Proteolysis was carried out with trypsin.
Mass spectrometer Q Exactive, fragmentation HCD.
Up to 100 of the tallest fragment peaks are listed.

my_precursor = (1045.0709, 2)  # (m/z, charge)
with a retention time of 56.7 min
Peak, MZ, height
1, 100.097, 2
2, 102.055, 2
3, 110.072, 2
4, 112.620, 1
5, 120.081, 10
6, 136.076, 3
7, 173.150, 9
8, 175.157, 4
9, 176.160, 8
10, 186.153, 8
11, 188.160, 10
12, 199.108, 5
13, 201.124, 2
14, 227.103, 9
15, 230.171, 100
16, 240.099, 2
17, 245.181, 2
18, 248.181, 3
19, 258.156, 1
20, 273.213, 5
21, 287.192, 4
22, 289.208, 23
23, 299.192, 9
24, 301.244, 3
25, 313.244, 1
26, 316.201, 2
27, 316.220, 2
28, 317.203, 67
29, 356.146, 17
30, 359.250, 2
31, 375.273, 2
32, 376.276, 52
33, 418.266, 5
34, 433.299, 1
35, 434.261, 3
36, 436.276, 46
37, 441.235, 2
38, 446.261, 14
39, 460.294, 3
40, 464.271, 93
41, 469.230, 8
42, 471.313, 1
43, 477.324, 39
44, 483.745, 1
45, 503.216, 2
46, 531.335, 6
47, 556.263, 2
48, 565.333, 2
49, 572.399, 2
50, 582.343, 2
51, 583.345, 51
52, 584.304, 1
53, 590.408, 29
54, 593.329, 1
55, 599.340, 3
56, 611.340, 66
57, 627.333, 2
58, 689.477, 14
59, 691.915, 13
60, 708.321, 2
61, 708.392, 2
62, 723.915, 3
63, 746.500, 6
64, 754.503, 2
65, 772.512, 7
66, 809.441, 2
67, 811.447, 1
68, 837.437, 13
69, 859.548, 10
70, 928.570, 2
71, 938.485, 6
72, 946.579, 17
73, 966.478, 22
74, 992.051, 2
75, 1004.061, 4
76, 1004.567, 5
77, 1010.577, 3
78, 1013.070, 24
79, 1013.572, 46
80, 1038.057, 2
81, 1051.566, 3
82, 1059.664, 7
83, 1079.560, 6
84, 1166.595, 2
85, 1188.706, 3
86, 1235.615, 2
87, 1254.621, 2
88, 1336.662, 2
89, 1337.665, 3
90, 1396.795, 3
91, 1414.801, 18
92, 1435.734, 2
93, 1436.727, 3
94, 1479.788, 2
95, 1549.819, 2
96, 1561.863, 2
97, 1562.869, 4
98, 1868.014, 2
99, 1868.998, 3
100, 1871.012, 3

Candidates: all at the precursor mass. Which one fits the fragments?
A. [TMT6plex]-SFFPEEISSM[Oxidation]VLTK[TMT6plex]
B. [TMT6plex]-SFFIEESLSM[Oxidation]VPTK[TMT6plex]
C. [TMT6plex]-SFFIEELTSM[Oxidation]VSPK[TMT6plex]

Best fit: A
The b and y ion matches total 13 for A, 5 for B and 4 for C.

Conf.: 0.99
Interpreted peaks: 230.171 = tag ion, 464.271 = b2, 317.203 = b1, 611.340 = b3, 376.276 = y1, 583.345 = a3, 1013.572 = precursor-64^2+ 13C, 436.276 = a2, 477.324 = y2, 590.408 = y3, 1013.070 = precursor-64^2+, 289.208 = a1, 966.478 = b6, 1414.801 = y11-64, 946.579 = y7-64, 356.146 = int. PEE, 446.261 = b2-18, 689.477 = y4, 837.437 = b5, 120.081 = immonium F, 859.548 = y6-64, 227.103 = int. PE, 469.230 = int. PEEI, 772.512 = y5-64, 1059.664 = y8-64, 1079.560 = b7, 938.485 = a6, 199.108 = int. PE-28, 460.294 = y2-17, 1436.727 = b11-64 13C, 1188.706 = y9-64, 1010.577 = y7, 1051.566 = a7, 1337.665 = b10-64 13C, 1166.595 = b8, 1336.662 = b10-64, 809.441 = a5, 102.055 = immonium E, 1235.615 = b9-18, 503.216 = int. FPEE, 1435.734 = b11-64, 201.124 = int. IS, 359.250 = y1-17, 556.263 = int. PEEIS, 572.399 = y3-18, 708.392 = b4, 1561.863 = y12-64, 593.329 = b3-18